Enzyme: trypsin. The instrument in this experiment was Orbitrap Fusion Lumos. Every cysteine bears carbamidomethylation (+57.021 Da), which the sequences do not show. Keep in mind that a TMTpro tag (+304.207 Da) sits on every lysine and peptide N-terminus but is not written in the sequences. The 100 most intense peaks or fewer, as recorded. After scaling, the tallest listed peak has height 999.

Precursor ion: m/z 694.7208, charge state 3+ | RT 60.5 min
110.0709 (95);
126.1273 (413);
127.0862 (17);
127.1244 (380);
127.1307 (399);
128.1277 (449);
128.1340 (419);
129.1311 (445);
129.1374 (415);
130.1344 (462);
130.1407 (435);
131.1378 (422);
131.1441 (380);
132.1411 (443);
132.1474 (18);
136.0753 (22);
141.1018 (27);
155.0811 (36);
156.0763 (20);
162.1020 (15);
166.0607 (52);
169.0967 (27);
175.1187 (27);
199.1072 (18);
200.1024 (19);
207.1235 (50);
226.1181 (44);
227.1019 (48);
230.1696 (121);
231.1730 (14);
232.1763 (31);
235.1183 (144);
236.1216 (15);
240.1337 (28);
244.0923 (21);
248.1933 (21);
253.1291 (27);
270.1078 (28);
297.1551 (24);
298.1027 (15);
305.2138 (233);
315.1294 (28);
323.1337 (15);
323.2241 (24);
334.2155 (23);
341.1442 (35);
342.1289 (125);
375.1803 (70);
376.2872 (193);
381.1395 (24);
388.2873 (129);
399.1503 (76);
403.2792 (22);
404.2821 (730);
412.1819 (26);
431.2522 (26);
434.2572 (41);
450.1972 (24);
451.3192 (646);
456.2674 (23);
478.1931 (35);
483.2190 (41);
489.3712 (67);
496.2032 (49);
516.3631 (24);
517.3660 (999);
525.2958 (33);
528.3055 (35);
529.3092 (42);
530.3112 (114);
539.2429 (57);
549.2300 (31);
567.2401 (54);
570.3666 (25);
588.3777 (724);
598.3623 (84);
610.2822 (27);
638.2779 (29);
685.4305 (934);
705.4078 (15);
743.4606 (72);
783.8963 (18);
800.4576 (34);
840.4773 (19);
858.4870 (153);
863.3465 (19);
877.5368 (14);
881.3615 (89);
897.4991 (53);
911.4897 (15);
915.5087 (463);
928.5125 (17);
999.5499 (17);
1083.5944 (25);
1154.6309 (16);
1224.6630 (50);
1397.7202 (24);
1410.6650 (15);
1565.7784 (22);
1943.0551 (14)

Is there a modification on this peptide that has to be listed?
Yes, as follows: deamidation on N5.

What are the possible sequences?
VIPEN[Deamidated]GPAAQDPHK
Est. probability: 99%

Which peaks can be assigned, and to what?
110.0709 is Imm-H | 126.1273 is reporter | 127.0862 is GP-CO internal | 127.1244 is reporter | 127.1307 is reporter | 128.1277 is reporter | 128.1340 is reporter | 129.1311 is reporter | 129.1374 is reporter | 130.1344 is reporter | 130.1407 is reporter | 131.1378 is reporter | 131.1441 is reporter | 132.1411 is reporter | 132.1474 is reporter | 141.1018 is PA-CO internal | 155.0811 is GP internal | 169.0967 is PA internal | 199.1072 is PE-CO internal | 200.1024 is AQ internal | 207.1235 is PH-CO internal | 226.1181 is GPA internal | 227.1019 is PE internal | 235.1183 is PH internal | 236.1216 is PH internal isotope | 240.1337 is PAA internal | 244.0923 is QD internal | 270.1078 is N[Deamidated]GP internal | 297.1551 is GPAA internal | 305.2138 is whole tag | 315.1294 is AQD internal | 341.1442 is QDP internal | 342.1289 is PEN[Deamidated] internal | 376.2872 is a1 | 399.1503 is PEN[Deamidated]G internal | 404.2821 is b1 | 412.1819 is AQDP internal | 451.3192 is y1 | 483.2190 is PAAQD internal | 489.3712 is a2 | 496.2032 is PEN[Deamidated]GP internal | 517.3660 is b2 | 567.2401 is PEN[Deamidated]GPA internal | 570.3666 is y2-H2O | 588.3777 is y2 | 685.4305 is y3 | 743.4606 is b4 | 800.4576 is y4 | 840.4773 is b5-H2O | 858.4870 is b5 | 897.4991 is b6-H2O | 911.4897 is y5-NH3 | 915.5087 is b6 | 928.5125 is y5 | 999.5499 is y6 | 1083.5944 is b8 | 1154.6309 is b9 | 1224.6630 is y9 | 1397.7202 is b11 | 1565.7784 is y12

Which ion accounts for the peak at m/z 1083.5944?
What appears at m/z 1083.5944 is b8, namely the first 8 residues (VIPENGPA), charge 1+.

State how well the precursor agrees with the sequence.
We calculate m/z 694.7207, so the error is +0.2 ppm.

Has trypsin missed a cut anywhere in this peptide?
Missed cleavages: none.

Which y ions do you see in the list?
y1, y2, y3, y4, y5, y6, y9 and y12.